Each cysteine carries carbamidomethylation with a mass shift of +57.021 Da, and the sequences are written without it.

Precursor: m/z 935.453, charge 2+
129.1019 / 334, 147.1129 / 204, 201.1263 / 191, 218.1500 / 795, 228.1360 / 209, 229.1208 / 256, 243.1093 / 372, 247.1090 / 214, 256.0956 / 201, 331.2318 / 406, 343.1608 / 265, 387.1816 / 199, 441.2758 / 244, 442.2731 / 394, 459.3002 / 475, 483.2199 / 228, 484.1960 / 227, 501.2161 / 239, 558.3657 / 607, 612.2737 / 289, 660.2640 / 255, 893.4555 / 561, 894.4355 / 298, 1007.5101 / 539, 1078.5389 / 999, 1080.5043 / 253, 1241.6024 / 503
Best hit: IDGTNQYANGYDVQIAK
Posterior probability: 99%
Could also be: none
Molecular formula: C81H124N22O29
Theoretical neutral mass: 1868.8905 Da
Neutral mass: 1868.891 Da
Order not fixed by the main ion series: I1-D2, G3-T4, N5-Q6, G10-D12
Assigned peaks: {"y_1-H2O": 129.10, "y_1": 147.11, "a_2": 201.13, "y_2": 218.15, "b_2": 229.12, "NQ internal": 243.11, "y_3": 331.23, "DVQ internal": 343.16, "b_4": 387.18, "y_4-NH3": 442.27, "y_4": 459.30, "b_5-H2O": 483.22, "b_5-NH3": 484.20, "y_5": 558.37, "b_6-NH3": 612.27, "y_8": 893.46, "y_9": 1007.51, "y_10": 1078.54, "y_11": 1241.60}

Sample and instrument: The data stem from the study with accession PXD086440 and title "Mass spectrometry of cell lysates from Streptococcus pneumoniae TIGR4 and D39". Organisms in this study: Streptococcus pneumoniae TIGR4 and Streptococcus pneumoniae D39. The protein sample was treated with trypsin for digestion. Instrument of acquisition: Q Exactive HF.